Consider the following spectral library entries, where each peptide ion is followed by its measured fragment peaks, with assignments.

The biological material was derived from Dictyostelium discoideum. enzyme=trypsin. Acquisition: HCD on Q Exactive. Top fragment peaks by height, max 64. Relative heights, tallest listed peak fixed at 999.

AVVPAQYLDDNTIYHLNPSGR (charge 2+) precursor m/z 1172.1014
- 169.097,71 = internal PA
- 171.113,252 = b2
- 186.125,37
- 270.183,64 = b3
- 297.158,430 = internal PAQ
- 360.678,184
- 416.227,582 = y4
- 460.223,75 = internal PAQY
- 530.273,386 = y5
- 531.268,65
- 643.352,280 = y6
- 688.333,65 = internal PAQYLD
- 780.411,337 = y7
- 943.473,454 = y8
- 1001.452,60
- 1028.993,148 = y18-NH3^2
- 1037.510,564 = y18^2
- 1038.009,999 = y18^2 iso1
- 1056.572,83 = y9
- 1057.561,65
- 1087.057,82 = y19^2
- 1087.534,225
- 1157.602,82 = y10
- 1271.661,300 = y11
- 1386.686,252 = y12
- 1431.690,66
- 1501.724,314 = y13
- 1502.704,287
- 1614.796,219 = y14
- 1659.804,70
- 1777.857,201 = y15
- 1778.848,278 = y15 iso1
- 2073.992,240 = y18
Match confidence: secure, 99%

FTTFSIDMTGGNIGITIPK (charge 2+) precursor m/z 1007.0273
- 147.114,142 = y1
- 221.130,360 = a2
- 226.156,94 = y2-H2O
- 231.114,218 = b2-H2O
- 233.166,116
- 242.150,119
- 244.166,999 = y2
- 249.123,206 = b2
- 261.160,155
- 314.152,429
- 318.146,137 = internal TFS-H2O
- 332.161,658 = b3-H2O
- 336.156,103 = internal TFS
- 361.024,152
- 361.065,333
- 401.184,169
- 458.301,136 = y4
- 546.257,118
- 628.403,159 = y6
- 750.369,157
- 757.351,128
- 806.673,137
- 830.412,143
- 969.579,606 = y10
- 1070.626,206 = y11
- 1316.697,405 = y13
- 1516.819,194 = y15
Match confidence: secure, 99%

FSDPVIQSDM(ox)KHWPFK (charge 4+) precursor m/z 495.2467
- 147.113,242 = y1
- 157.061,145
- 159.092,186 = immonium W
- 162.093,112
- 166.621,109
- 169.134,999
- 173.129,773
- 197.129,623
- 201.124,137
- 207.114,231 = a2
- 213.088,174
- 214.121,207
- 217.136,501
- 225.125,129
- 231.125,501
- 242.151,146
- 245.130,200
- 294.183,191 = y2
- 312.155,151 = internal DPV
- 324.147,136
- 332.125,224 = b3-H2O
- 350.137,545 = b3
- 391.235,843 = y3
- 404.181,192
- 447.190,268 = b4
- 490.268,177
- 518.265,433 = a5
- 544.615,164
- 546.258,531 = b5
- 560.289,188 = y4-NH3
- 564.287,261
- 577.312,278 = y4
- 590.312,204
- 619.796,190
- 620.302,429
- 628.818,249
- 651.800,636 = y10-NH3^2
- 652.310,250
- 661.323,185
- 676.345,218
- 685.359,222
- 714.370,179 = y5
- 717.859,179
- 743.454,280
- 776.414,207
- 790.431,633
- 791.418,213
Match confidence: secure, 99%

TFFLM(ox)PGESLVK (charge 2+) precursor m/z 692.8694
- 101.072,85
- 102.056,24 = immonium E
- 103.055,37
- 120.082,680 = immonium F
- 129.103,184 = y1-H2O
- 130.087,132 = y1-NH3
- 136.076,51
- 147.113,150 = y1
- 155.082,47 = internal PG
- 158.096,19
- 173.129,56 = internal SL-CO
- 176.108,51
- 180.102,108
- 187.145,45
- 201.124,93 = internal SL
- 215.141,18
- 221.129,999 = a2
- 226.156,51
- 231.080,16
- 233.165,157 = internal FL-CO
- 244.098,23
- 246.183,78 = y2
- 249.124,710 = b2
- 256.130,23
- 260.197,18
- 261.128,60 = internal LM(ox)
- 261.161,87 = internal FL
- 267.149,41 = internal FF-CO
- 284.125,158 = internal PGE
- 295.145,45 = internal FF
- 337.188,18
- 344.197,46
- 353.146,74
- 359.267,38 = y3
- 360.780,28
- 367.162,17
- 371.157,99 = internal PGES
- 378.183,23 = b3-H2O
- 396.193,285 = b3
- 408.196,63 = internal FLM(ox)
- 438.237,20
- 438.731,20 = y8^2
- 439.232,40
- 446.299,109 = y4
- 456.245,80
- 466.233,91
- 484.242,145 = internal PGESL
- 509.272,45 = b4
- 555.315,55
- 567.286,19
- 583.309,126 = internal PGESLV
- 632.361,60 = y6
- 660.865,20 = precursor-CH4SO^2
- 711.403,53 = y7-H2O
- 729.416,896 = y7
- 812.455,142 = y8-CH4SO
- 876.452,191 = y8
- 925.537,79 = y9-CH4SO
- 926.523,47
- 987.587,37
- 989.537,113 = y9
- 1072.615,101 = y10-CH4SO
- 1073.604,52
- 1136.595,92
Match confidence: secure, 99%

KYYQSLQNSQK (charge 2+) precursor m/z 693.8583
- 101.072,96 = immonium Q
- 101.108,88 = a1
- 129.103,999 = y1-H2O
- 130.087,67 = y1-NH3
- 136.076,224 = immonium Y
- 147.113,130 = y1
- 216.099,27 = internal QS
- 247.145,140
- 257.161,30 = y2-H2O
- 258.145,89 = y2-NH3
- 274.156,97 = b2-H2O
- 292.131,37 = internal YQ
- 292.168,91 = b2
- 294.143,30 = y5-NH3^2
- 299.142,49
- 330.139,28 = internal QNS
- 362.206,30 = y3
- 455.230,29 = b3
- 460.906,38
- 476.248,136 = y4
- 498.809,75
- 566.261,28 = b4-NH3
- 581.223,30
- 581.350,37
- 584.089,77
- 587.275,33 = y5-NH3
- 589.138,37
- 597.294,31
- 604.302,82 = y5
- 621.928,37
- 628.901,34
- 660.684,35
- 662.247,38
- 670.308,30 = b5
- 685.350,94 = precursor-NH3^2
- 685.841,86
- 717.390,35 = y6
- 783.396,46 = b6
- 804.421,273 = y7
- 915.450,87 = y8-NH3
- 916.465,32
- 932.478,103 = y8
- 1025.500,31 = b8
- 1078.511,43 = y9-NH3
- 1095.545,367 = y9
- 1241.594,41 = y10-NH3
- 1242.573,32
- 1258.603,106 = y10
- 1259.598,108 = y10 iso1
Match confidence: secure, 99%

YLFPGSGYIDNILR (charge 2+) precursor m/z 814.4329
- 120.081,431 = immonium F
- 127.087,56 = internal PG-CO
- 129.102,83
- 130.086,53
- 136.076,541 = immonium Y
- 155.082,205 = internal PG
- 175.120,99 = y1
- 201.087,236
- 217.134,48
- 235.145,89
- 249.161,818 = a2
- 277.156,680 = b2
- 314.171,174
- 362.298,105
- 362.334,87
- 434.205,65
- 515.332,331 = y4
- 593.819,102 = y11-H2O^2
- 602.818,483 = y11^2
- 603.323,485 = y11^2 iso1
- 630.360,82 = y5
- 676.358,73 = y12^2
- 676.856,111 = y12^2 iso1
- 743.448,73 = y6
- 744.439,77
- 830.452,79
- 906.497,73
- 913.412,83
- 963.522,221 = y8
- 964.538,92
- 1050.567,202 = y9
- 1051.564,215 = y9 iso1
- 1107.588,525 = y10
- 1202.522,204
- 1204.639,999 = y11
Match confidence: secure, 99%